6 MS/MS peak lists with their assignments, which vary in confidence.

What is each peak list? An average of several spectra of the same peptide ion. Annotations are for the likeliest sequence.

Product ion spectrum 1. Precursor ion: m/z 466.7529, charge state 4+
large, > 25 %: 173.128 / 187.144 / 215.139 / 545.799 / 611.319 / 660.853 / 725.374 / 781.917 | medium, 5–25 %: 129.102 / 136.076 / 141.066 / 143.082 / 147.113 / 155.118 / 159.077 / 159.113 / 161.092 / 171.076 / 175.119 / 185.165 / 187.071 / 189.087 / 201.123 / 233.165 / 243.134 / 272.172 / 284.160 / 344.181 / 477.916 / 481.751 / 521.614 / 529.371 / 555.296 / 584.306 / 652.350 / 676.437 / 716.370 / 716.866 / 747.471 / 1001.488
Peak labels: 175.119: y1 +R; 272.172: y2 +P; 481.751: y7^2; 545.799: y8^2 +K; 611.319: y9^2 +M; 660.853: y10^2 +V; 725.374: y11^2 +E; 781.917: y12^2 +L; 521.614: y12^3; 555.296: y13^3 +T; 584.306: y14^3 +S; 201.123: b2 +LS; 716.370: y11-H2O^2; 716.866: y11-NH3^2; 284.160: b3-H2O; 173.128: a2; 161.092: int ST-CO; 171.076: int ST-H2O; 187.144: int TL-CO; 189.087: int ST; 215.139: int TL; 243.134: int LE; 344.181: int TLE; 136.076: imm Y
Sequence: LSTLEVMKYFHSRPR - 99%

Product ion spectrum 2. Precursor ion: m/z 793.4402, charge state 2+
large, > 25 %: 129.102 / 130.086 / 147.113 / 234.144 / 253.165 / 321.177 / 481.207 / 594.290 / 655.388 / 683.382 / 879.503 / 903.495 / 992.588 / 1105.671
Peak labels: 147.113: y1 +K; 234.144: y2 +S; 321.177: y3 +S; 481.207: y4 +C[+57.0215]; 594.290: y5 +L; 903.495: y8 +PVI; 683.382: b6; 879.503: b8 +PV; 992.588: b9 +I; 1105.671: b10 +L; 129.102: y1-H2O; 130.086: y1-NH3; 253.165: b2-NH3; 655.388: a6
Sequence: LREANVPVILC[+57.0215]SSK - 99%

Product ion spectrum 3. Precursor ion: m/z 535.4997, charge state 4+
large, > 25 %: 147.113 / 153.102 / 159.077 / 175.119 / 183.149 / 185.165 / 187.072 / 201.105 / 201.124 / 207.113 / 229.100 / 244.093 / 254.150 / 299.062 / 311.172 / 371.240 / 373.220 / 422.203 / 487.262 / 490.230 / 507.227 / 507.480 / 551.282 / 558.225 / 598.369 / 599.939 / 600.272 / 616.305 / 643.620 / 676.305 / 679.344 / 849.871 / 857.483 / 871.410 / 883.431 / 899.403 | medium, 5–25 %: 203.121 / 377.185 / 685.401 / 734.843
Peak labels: 175.119: y1 +R; 373.220: y3 +PT; 487.262: y4 +N; 616.305: y5 +E; 377.185: y6^2 +H; 734.843: y12^2; 490.230: y12^3; 849.871: y14^2 +DD; 899.403: y15^2 +V; 599.939: y15^3; 643.620: y16^3 +M; 507.227: y17^4 +P; 183.149: a2; 558.225: int PMVDD; 507.480: y17^4 13C; 600.272: y15^3 13C
Sequence: LPMVDDLRDESDHENPTR - 99%

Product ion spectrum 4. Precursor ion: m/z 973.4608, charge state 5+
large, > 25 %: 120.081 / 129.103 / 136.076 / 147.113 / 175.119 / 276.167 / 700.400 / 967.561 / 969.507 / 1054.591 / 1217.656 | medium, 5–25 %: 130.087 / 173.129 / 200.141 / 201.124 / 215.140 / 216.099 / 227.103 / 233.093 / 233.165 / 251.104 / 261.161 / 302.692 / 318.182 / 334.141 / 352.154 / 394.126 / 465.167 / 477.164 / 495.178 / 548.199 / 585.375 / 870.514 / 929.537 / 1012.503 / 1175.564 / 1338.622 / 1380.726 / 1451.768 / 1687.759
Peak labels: 175.119: y1 +R; 276.167: y2 +T; 700.400: y6; 870.514: y8 +GL; 967.561: y9 +P; 1054.591: y10 +S; 1217.656: y11 +Y; 1380.726: y12 +Y; 1451.768: y13 +A; 216.099: int TN; 233.093: int YS-H2O; 251.104: int YS; 120.081: imm F; 136.076: imm Y
Sequence: LYGALEHN[+0.9840]FTDVWSGFVRGYGYDNRTNYDAYYSPGLPLVDTR - 20%; alternatively LYGALEHNFTDVWSGFVRGYGYDNRTN[+0.9840]YDAYYSPGLPLVDTR - 20%; alternatively LYGALEHNFTDVWSGFVRGYGYDN[+0.9840]RTNYDAYYSPGLPLVDTR - 20%

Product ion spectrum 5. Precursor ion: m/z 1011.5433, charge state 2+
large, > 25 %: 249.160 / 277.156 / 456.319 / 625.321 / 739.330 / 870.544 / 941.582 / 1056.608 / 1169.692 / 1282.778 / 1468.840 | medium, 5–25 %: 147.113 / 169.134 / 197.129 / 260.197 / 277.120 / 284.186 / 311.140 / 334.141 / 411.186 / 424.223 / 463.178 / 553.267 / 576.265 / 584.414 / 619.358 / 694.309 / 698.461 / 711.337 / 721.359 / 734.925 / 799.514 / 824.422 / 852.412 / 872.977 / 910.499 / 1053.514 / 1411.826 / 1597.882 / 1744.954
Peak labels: 147.113: y1 +K; 260.197: y2 +I; 456.319: y4 +PV; 584.414: y5 +K; 277.156: b2 +LY; 424.223: b3 +F; 553.267: b4 +E; 739.330: b6 +GE; 852.412: b7 +L; 249.160: a2; 711.337: a6; 824.422: a7; 334.141: int FEG; 463.178: int FEGE
Sequence: LYFEGELIDAATN[+0.9840]KPVIK - 99%

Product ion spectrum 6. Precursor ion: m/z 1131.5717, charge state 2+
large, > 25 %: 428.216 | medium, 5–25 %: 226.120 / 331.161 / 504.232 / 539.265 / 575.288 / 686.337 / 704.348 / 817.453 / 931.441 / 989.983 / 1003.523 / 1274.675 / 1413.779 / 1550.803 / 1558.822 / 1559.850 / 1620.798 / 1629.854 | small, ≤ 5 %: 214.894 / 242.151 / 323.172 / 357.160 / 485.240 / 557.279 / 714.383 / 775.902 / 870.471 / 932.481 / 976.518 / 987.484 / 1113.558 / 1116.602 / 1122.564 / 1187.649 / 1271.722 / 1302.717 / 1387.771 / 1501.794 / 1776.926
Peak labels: 817.453: y7; 932.481: y8 +D; 1003.523: y9 +A; 1116.602: y10 +L; 1187.649: y11 +A; 1274.675: y12 +S; 1387.771: y13 +I; 1501.794: y14 +N; 1558.822: y15 +G; 1629.854: y16 +A; 1776.926: y17 +F; 242.151: b2 +LQ; 1122.564: prec-H2O^2; 428.216: int AENI; 1559.850: y15 13C
Sequence: LQN[+0.9840]EFAGNISALADAENISRK - 99%

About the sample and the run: Material from Escherichia coli was analysed. These are HCD spectra.